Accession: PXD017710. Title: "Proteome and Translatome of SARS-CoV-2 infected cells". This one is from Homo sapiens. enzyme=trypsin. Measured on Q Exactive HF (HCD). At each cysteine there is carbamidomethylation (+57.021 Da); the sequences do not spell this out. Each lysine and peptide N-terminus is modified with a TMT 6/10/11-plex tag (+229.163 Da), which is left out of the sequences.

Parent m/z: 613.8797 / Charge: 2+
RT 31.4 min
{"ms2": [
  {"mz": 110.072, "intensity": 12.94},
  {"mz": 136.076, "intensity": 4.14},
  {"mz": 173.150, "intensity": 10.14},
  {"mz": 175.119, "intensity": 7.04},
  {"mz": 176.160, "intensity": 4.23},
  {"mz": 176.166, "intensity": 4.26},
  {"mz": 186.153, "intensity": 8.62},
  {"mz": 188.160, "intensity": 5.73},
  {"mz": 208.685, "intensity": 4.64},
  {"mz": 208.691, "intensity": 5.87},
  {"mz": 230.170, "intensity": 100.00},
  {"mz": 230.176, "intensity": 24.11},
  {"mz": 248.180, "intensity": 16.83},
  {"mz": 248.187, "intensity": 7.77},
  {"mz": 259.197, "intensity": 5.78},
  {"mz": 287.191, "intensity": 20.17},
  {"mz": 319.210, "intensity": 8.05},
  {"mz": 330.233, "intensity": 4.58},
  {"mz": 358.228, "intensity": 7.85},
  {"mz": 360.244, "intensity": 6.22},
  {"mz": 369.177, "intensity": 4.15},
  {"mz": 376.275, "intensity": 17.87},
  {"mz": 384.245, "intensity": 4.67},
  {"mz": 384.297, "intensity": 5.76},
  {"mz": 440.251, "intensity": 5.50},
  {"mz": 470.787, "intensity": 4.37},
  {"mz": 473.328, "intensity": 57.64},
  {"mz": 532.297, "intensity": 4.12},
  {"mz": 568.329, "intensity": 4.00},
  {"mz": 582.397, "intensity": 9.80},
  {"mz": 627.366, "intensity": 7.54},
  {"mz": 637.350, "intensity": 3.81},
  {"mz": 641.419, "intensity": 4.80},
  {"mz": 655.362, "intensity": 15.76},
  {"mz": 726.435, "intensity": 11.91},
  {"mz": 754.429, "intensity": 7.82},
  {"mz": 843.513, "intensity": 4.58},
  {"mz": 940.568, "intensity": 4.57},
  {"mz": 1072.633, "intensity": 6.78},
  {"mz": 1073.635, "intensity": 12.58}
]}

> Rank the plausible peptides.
{"GPPSSVPK": "almost certain, 99%"}

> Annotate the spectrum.
y1 376.275
y2 473.328
y6 843.513
y7 940.568
y7(2+) 470.787
b1 287.191
b2 384.245
b4 568.329
b5 655.362
b6 754.429
y4-H2O 641.419
b5-H2O 637.350
a1 259.197
a5 627.366
a6 726.435
internal PPSS 369.177
whole tag 230.170

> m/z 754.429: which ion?
Ion: b6. m/z: 754.429. Corresponds to the first 6 residues (GPPSSV), charge 1+.

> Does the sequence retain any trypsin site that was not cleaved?
None.